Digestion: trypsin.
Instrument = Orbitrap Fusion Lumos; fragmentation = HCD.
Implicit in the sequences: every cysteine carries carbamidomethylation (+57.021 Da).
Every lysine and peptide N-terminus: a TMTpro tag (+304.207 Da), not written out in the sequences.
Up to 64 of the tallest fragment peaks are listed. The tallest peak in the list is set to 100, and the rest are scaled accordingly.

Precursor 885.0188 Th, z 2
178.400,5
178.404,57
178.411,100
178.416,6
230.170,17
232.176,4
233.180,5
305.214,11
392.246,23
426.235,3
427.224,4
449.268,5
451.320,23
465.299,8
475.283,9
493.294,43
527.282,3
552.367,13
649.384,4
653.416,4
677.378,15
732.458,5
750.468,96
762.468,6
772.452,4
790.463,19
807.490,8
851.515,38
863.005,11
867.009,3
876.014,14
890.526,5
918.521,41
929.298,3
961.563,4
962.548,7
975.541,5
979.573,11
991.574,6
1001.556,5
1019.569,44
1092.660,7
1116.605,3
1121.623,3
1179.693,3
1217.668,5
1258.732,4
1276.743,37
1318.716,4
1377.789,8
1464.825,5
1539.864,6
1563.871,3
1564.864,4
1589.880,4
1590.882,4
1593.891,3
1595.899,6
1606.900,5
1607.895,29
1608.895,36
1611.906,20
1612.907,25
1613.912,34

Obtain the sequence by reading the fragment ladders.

For the precursor at m/z 885.0188 in charge state 2+, the neutral mass is 1768.023 Da.

Stepping through the y ions from the C-terminus, beginning from water plus a proton (19.018):
y1 451.320: +432.302 = K(+304.21)
y2 552.367: +101.047 = T
y3 653.416: +101.049 = T
y4 750.468: +97.052 = P
y5 851.515: +101.047 = T
y6 979.573: +128.058 = Q
y7 1092.660: +113.087 = L/I
y8 1179.693: +87.033 = S
y9 1276.743: +97.050 = P
y10 1377.789: +101.046 = T
Difference between MH+ and the last y ion: 391.24 = S with the terminal +304.21

b ladder, starting at 1.007 for a proton, read from the N-terminus:
b1 392.246: +391.239 = S with the terminal +304.21
b2 493.294: +101.048 = T
b4 677.378: +184.084 = a gap that could be P + S
b5 790.463: +113.085 = L/I
b6 918.521: +128.058 = Q
b7 1019.569: +101.048 = T
b9 1217.668: +198.099 = a gap that could be P + T
b10 1318.716: +101.048 = T
Step from the final b ion to the whole peptide (MH+ - H2O): 432.30 = K(+304.21)

Answer: the peptide is STPSLQTPTTK, with calculated mass 1768.023 Da. Note that the steps do not separate L from I.

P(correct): 99%
Fragment annotation: 305.21 [tag ion], 392.25 [b1], 426.24 [internal PSLQ], 451.32 [y1], 465.30 [a2], 475.28 [b2-18], 493.29 [b2], 527.28 [internal PSLQT], 552.37 [y2], 649.38 [a4], 653.42 [y3], 677.38 [b4], 732.46 [y4-18], 750.47 [y4], 762.47 [a5], 772.45 [b5-18], 790.46 [b5], 851.52 [y5], 876.01 [precursor-18^2+], 890.53 [a6], 918.52 [b6], 961.56 [y6-18], 962.55 [y6-17], 979.57 [y6], 991.57 [a7], 1001.56 [b7-18], 1019.57 [b7], 1092.66 [y7], 1179.69 [y8], 1217.67 [b9], 1258.73 [y9-18], 1276.74 [y9], 1318.72 [b10], 1377.79 [y10]